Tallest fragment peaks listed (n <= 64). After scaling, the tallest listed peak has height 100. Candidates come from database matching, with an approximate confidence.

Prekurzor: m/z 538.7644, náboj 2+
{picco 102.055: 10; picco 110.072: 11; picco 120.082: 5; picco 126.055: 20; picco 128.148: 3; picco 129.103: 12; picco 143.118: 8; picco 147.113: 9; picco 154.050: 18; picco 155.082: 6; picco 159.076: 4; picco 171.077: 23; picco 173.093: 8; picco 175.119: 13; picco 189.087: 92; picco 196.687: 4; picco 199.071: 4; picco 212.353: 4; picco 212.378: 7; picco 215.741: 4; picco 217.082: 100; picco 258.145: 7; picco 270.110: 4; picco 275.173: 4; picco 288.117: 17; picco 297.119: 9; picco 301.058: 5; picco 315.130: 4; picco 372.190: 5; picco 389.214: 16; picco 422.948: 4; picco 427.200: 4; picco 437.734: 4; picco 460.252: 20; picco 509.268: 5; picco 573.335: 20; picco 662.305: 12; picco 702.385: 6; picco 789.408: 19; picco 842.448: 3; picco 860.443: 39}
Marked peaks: y1 at 147.11 | y2 at 275.17 | y3 at 389.21 | y4 at 460.25 | y5 at 573.34 | y6 at 702.39 | y7 at 789.41 | y8 at 860.44 | b2 at 217.08 | b3 at 288.12 | y1-H2O at 129.10 | y2-NH3 at 258.15 | y3-NH3 at 372.19 | y8-H2O at 842.45 | b2-H2O at 199.07 | b3-H2O at 270.11 | a2 at 189.09 | internal AS at 159.08 | imm(E) at 102.06
Assignment: SEASELANQK - 99%
Calculated monoisotopic mass: 1075.5146 Da | Precursor error: -0.3 ppm | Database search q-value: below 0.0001 | Source protein: Peptidoglycan DL-endopeptidase CwlO (cwlO, P40767) | Protein positions: 236-245 | Species: Bacillus subtilis | Order not fixed by the main ion series: S1-E2

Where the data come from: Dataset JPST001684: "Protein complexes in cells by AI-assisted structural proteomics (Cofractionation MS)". Taxonomy: Bacillus subtilis subsp. subtilis str. 168. Recorded for this sample: strain: 168. Cleavage enzyme: trypsin. Instrument for these spectra: Q Exactive.